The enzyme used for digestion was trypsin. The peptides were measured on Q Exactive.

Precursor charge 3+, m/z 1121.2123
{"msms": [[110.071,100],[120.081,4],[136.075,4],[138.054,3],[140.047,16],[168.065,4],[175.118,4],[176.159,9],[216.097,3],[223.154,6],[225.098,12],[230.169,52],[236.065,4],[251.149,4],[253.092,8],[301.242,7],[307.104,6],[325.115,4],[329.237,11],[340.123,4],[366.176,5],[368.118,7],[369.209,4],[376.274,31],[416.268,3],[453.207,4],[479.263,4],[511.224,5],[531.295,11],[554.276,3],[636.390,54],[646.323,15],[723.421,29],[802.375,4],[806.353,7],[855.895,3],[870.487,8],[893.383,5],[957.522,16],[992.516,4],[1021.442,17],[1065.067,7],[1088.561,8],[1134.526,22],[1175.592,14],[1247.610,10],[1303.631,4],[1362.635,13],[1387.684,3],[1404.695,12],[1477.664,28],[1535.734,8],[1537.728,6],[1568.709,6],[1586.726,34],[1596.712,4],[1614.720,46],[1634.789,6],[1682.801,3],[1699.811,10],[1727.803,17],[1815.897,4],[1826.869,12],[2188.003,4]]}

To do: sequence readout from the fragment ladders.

The precursor m/z of 1121.2123 at charge 3+ translates to a neutral mass of 3360.615 Da.

y ions, from the C-terminus, starting at water plus a proton (19.018):
y1 376.274: +357.256 = K(+229.16)
y3 636.390: +260.116 = maybe L/I + M(+15.99), or P + Y; order not shown
y4 723.421: +87.031 = S
y5 870.487: +147.066 = F
y6 957.522: +87.035 = S
y7 1088.561: +131.039 = M
y8 1175.592: +87.031 = S
y10 1404.695: +229.103 = maybe Q + T; order not shown
y11 1535.734: +131.039 = M
The last y ion falls 1825.89 short of MH+, which corresponds to a gap that this step does not resolve

Reading from the N-terminal end, the b series starts at a proton (1.007):
b1 329.237: +328.230 = V with the terminal +229.16
b2 416.268: +87.031 = S
b3 531.295: +115.027 = D
b4 646.323: +115.028 = D
b5 806.353: +160.030 = C(+57.02)
b6 893.383: +87.030 = S
b7 1021.442: +128.059 = Q
b8 1134.526: +113.084 = L/I
b9 1247.610: +113.084 = L/I
b10 1362.635: +115.025 = D
b11 1477.664: +115.029 = D
b12 1614.720: +137.056 = H
b13 1727.803: +113.083 = L/I
b14 1826.869: +99.066 = V

These singly charged ions give only part of the sequence: (tmt)-VSDDC(cam)SQLLDDHLVM<gap 229.103>SMSFS<gap 260.116>K(tmt). Read L as L or I.

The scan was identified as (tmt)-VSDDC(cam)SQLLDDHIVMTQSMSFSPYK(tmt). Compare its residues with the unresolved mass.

- TQ: calculated 229.106, observed 229.103
- PY: calculated 260.116, observed 260.116
The whole peptide comes to 3360.608 Da, against 3360.615 measured.

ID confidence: 99%
Fragment assignments: {"110.071": "imm(H)", "120.081": "imm(F)", "136.075": "imm(Y)", "216.097": "internal SQ", "223.154": "internal HI-CO", "225.098": "internal DH-CO", "230.169": "tag ion", "251.149": "internal HI", "253.092": "internal DH", "301.242": "a1", "329.237": "b1", "366.176": "internal DHI", "368.118": "internal DDH", "376.274": "y1", "416.268": "b2", "479.263": "y6++", "531.295": "b3", "636.390": "y3", "646.323": "b4", "723.421": "y4", "806.353": "b5", "855.895": "b13-NH3++", "870.487": "y5", "893.383": "b6", "957.522": "y6", "1021.442": "b7", "1088.561": "y7", "1134.526": "b8", "1175.592": "y8", "1247.610": "b9", "1362.635": "b10", "1387.684": "y10-NH3", "1404.695": "y10", "1477.664": "b11", "1535.734": "y11", "1586.726": "a12", "1596.712": "b12-H2O", "1614.720": "b12", "1699.811": "a13", "1727.803": "b13", "1826.869": "b14"}